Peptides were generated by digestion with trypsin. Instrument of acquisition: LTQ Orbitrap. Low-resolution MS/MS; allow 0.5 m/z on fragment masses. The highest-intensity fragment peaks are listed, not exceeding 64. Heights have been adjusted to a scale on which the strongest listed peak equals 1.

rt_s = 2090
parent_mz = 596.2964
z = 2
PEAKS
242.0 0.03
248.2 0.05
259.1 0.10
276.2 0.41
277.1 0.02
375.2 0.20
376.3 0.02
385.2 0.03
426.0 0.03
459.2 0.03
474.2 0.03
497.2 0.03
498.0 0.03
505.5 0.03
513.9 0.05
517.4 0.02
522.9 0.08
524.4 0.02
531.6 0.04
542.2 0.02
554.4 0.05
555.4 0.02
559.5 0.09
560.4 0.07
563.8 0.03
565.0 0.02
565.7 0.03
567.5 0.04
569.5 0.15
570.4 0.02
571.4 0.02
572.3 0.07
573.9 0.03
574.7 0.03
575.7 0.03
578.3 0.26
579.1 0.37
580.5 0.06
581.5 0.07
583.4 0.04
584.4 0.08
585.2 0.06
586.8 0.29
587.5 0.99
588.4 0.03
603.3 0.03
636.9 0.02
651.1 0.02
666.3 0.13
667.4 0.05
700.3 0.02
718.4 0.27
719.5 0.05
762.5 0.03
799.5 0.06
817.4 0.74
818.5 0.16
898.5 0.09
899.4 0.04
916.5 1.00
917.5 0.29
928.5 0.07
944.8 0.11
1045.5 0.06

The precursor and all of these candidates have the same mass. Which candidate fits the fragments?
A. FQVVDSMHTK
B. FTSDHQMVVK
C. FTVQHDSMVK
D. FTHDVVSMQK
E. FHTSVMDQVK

A - FQVVDSMHTK.

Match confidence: 99%
Peak identities: y3 = 385.2, y5 = 603.3, y6 = 718.4, y7 = 817.4, y8 = 916.5, b2 = 276.2, b3 = 375.2, b4 = 474.2, b9 = 1045.5, y6-H2O = 700.3, y8-H2O = 898.5, b2-NH3 = 259.1, b5-NH3 = 572.3, prec-H2O++ = 587.5, b3 isotope = 376.3, y6 isotope = 719.5, y7 isotope = 818.5, y8 isotope = 917.5